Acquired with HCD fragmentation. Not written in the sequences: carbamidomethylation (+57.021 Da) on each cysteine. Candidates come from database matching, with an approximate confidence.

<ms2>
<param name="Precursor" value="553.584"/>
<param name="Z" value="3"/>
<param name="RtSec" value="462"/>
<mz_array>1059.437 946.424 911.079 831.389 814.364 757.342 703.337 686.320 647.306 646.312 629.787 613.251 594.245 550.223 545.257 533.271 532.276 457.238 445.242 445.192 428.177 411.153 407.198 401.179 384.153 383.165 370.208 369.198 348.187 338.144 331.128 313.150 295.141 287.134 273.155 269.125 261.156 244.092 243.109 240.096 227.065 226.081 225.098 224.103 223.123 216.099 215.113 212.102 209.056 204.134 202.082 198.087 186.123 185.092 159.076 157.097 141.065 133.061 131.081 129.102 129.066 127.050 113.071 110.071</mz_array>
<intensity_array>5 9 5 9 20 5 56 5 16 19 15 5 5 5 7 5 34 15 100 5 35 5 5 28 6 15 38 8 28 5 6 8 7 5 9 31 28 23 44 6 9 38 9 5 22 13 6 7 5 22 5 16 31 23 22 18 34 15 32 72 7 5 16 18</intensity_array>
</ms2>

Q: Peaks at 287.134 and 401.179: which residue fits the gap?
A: The peaks are 114.045 apart, matching asparagine (N) with residue mass 114.043.

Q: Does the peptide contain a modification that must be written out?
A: No, none.

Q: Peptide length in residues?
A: A total of 17 residues.

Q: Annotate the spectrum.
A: {"204.134": "y2", "261.156": "y3", "131.081": "y3^2", "348.187": "y4", "445.242": "y5", "223.123": "y5^2", "532.276": "y6", "646.312": "y7", "703.337": "y8", "831.389": "y9", "946.424": "y10", "629.787": "y13^2", "159.076": "b2", "287.134": "b3", "401.179": "b4", "186.123": "y2-18", "814.364": "y9-17", "407.198": "y9-18^2", "141.065": "b2-18", "269.125": "b3-18", "383.165": "b4-18", "384.153": "b4-17", "157.097": "internal PS-28", "185.092": "internal PS", "198.087": "internal SQ-18", "202.082": "internal NS", "212.102": "internal NP", "215.113": "internal QN-28", "216.099": "internal SQ", "243.109": "internal QN", "244.092": "internal QD", "273.155": "internal SGK", "295.141": "internal PSQ-18", "313.150": "internal PSQ", "370.208": "internal PSGK", "428.177": "internal PSQD"}

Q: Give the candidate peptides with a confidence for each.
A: GTQNPSQDQGNSPSGKG - confident

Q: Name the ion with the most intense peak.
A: m/z 445.242, ion y5, the last 5 residues (PSGKG), charge 1+.